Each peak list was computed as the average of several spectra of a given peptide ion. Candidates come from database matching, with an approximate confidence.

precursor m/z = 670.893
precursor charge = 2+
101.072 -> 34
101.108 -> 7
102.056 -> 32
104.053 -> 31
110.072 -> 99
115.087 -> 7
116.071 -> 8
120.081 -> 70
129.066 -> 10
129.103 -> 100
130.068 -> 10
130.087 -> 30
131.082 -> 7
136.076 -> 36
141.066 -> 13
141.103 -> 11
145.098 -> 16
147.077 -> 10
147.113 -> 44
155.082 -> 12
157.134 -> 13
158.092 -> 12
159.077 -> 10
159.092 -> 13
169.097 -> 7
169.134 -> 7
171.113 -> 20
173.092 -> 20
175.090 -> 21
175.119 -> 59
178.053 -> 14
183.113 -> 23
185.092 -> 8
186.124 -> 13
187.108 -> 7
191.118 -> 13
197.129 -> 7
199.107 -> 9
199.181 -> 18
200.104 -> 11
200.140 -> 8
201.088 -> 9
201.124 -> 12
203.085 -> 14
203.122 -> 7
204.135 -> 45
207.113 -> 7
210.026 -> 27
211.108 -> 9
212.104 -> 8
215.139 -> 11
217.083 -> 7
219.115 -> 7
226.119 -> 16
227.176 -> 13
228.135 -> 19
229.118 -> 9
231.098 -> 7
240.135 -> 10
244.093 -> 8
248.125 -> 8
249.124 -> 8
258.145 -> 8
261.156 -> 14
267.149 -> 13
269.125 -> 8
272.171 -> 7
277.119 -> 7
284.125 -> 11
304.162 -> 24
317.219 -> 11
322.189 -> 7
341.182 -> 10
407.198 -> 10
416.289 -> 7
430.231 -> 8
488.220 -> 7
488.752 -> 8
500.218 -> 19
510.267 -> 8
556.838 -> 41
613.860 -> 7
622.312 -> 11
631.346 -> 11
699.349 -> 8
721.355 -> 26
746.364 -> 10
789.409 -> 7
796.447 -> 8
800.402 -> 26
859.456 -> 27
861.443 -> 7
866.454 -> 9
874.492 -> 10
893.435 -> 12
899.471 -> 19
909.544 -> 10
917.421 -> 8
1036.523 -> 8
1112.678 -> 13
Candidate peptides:
1) IN(deam)PDKIKDVIGK (prob. 90%)
Modifications: deamidation on N2 | Bonds covered: 5 of 11 | Protein: Polyribonucleotide nucleotidyltransferase (pnp, P05055) | Residues: 560-571 | Species: Escherichia coli | Residues the ladder does not order: I1-N2, P3-D8
Marked peaks: 129.10 is y1-H2O, 204.14 is y2, 147.11 is y1, 556.84 is y10^2+, 130.09 is y1-NH3, 186.12 is y2-H2O, 1112.68 is y10, 201.12 is a2, 317.22 is y3, 211.11 is b2-H2O, 229.12 is b2, 101.11 is K immonium, 187.11 is y2-NH3, 416.29 is y4

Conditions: The sample material stems from Escherichia coli. Acquired with HCD fragmentation.